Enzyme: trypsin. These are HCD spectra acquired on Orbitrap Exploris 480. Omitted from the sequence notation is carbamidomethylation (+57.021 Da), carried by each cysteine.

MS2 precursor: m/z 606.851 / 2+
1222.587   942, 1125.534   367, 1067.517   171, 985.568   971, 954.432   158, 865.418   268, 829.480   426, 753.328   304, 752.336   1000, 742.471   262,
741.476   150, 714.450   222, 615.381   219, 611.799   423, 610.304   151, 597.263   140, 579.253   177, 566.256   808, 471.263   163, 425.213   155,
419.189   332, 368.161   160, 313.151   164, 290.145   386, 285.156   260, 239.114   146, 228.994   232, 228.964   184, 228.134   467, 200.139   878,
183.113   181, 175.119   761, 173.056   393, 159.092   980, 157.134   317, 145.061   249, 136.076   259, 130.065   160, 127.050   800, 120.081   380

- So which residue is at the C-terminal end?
  Arginine (R).

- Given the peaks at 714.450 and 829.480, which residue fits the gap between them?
  With a residue mass of 115.027, aspartate (D) matches the gap of 115.030.

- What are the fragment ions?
  y1 = 175.12 | y5 = 615.38 | y6 = 714.45 | y7 = 829.48 | y9 = 985.57 | b2 = 228.13 | b3 = 285.16 | a2 = 200.14

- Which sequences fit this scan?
  NLGVDVVLVER (99%)